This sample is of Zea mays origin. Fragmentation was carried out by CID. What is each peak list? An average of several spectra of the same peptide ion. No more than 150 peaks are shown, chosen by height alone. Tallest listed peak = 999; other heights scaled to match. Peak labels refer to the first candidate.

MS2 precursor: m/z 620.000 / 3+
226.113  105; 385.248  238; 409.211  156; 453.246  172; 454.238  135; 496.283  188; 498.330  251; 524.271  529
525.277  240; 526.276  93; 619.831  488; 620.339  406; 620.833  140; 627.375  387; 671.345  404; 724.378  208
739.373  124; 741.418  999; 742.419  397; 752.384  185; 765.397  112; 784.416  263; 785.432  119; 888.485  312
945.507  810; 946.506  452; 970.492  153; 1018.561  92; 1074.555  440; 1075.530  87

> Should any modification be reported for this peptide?
No reportable modification.

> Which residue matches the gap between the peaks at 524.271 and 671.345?
The spacing of 147.074 matches phenylalanine (F), whose residue mass is 147.068.

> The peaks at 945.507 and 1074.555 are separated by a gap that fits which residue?
Observed 129.048, residue mass 129.043, matched to glutamate (E).

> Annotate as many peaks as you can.
b2 at 226.113; y3 at 385.248; b4 at 453.246; a5 at 496.283; y4 at 498.330; b5 at 524.271; b5 isotope at 525.277; b5 2nd isotope at 526.276; y5 at 627.375; b6 at 671.345; y6-NH3 at 724.378; y6 at 741.418; y6 isotope at 742.419; b7 at 784.416; b7 isotope at 785.432; y7 at 888.485; y8 at 945.507; y8 isotope at 946.506; b9 at 970.492; y9 at 1074.555

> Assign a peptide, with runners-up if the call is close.
PQINAFLEGFNELIPR (prob. 99%)

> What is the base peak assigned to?
The ion observed at m/z 741.418 is y6. It represents the last 6 residues (NELIPR), charge 1+.

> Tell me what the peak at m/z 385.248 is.
m/z 385.248 represents y3, namely the last 3 residues (IPR), charge 1+.

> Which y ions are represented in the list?
y3, y4, y5, y6, y7, y8 and y9.

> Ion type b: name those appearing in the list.
b2, b4, b5, b6, b7 and b9.